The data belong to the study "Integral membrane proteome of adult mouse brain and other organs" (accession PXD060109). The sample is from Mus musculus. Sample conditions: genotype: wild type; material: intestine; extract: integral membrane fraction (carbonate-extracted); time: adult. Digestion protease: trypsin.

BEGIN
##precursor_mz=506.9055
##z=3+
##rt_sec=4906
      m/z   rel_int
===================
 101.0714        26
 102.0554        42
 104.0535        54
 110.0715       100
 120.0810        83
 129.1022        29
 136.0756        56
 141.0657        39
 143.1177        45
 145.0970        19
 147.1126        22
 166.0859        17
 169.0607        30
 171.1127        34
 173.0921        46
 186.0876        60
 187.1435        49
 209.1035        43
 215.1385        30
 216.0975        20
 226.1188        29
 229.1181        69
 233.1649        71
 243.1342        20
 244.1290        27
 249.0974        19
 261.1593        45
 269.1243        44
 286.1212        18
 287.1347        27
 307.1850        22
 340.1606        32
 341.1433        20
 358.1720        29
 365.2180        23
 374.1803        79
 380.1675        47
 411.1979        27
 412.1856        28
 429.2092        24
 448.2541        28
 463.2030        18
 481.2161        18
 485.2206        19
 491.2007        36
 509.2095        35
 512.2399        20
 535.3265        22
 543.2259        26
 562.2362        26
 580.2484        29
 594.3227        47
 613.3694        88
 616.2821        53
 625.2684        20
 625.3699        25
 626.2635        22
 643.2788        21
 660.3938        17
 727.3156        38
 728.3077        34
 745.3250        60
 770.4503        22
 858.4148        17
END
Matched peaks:
  101.0714 Q immonium
  102.0554 E immonium
  104.0535 M immonium
  110.0715 H immonium
  120.0810 F immonium
  145.0970 TA-CO internal
  166.0859 y_1
  169.0607 b_2-NH3
  173.0921 TA internal
  186.0876 b_2
  187.1435 TL-CO internal
  209.1035 HA internal
  215.1385 TL internal
  216.0975 NT internal
  226.1188 TAA-H2O internal
  243.1342 LE internal
  244.1290 TAA internal
  269.1243 b_3-H2O
  287.1347 b_3
  340.1606 b_4-H2O
  341.1433 b_4-NH3
  358.1720 b_4
  374.1803 y_3
  380.1675 NQH internal
  411.1979 b_5-H2O
  412.1856 b_5-NH3
  429.2092 b_5
  509.2095 ENQH internal
  543.2259 b_6-NH3
  616.2821 y_5
  727.3156 y_6-H2O
  745.3250 y_6
  858.4148 y_7
Plausible peptides:
1. ANTAAMTLENQHAF [99%]
Calculated monoisotopic mass: 1517.6933 Da; Bond coverage: 9 of 13; From protein: Meprin A subunit beta (Mep1b, Q61847); Residues: 691-704; Protein's organism: Mus musculus; Observed mass: 1517.695 Da; Residues whose order the peaks leave open: A1-N2, M6-T7, N10-Q11, H12-A13